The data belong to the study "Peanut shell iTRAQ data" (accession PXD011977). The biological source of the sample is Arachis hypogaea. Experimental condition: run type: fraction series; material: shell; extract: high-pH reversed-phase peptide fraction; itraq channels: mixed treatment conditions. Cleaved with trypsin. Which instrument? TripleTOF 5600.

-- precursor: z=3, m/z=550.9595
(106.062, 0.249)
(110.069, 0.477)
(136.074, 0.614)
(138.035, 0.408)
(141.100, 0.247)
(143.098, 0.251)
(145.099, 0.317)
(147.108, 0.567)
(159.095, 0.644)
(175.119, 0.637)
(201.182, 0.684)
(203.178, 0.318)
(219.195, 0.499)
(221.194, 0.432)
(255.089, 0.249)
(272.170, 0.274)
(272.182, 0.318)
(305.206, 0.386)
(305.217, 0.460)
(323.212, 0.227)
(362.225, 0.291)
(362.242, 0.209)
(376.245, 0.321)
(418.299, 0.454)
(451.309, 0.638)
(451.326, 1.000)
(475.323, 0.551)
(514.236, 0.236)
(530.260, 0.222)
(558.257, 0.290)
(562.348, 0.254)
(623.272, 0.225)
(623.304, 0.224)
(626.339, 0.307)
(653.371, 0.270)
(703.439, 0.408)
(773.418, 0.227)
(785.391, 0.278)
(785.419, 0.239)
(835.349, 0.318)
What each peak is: 175.119 is y1 +R; 623.272 is y5; 835.349 is y7 +PD; 475.323 is b2 +(itraq8)-GL; 703.439 is b4 +VE
ID: (itraq8)-GLVELPDGFEDR
Estimated confidence: fairly high
Calculated mass: 1649.8568 Da
Precursor mass error: -0.1 ppm
Explained intensity: 14%
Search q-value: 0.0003
Protein's organism: Arachis hypogaea
Neutral mass: 1649.857 Da
Residues whose order the peaks leave open: G1-L2, V3-E4, P6-D7, G8-D11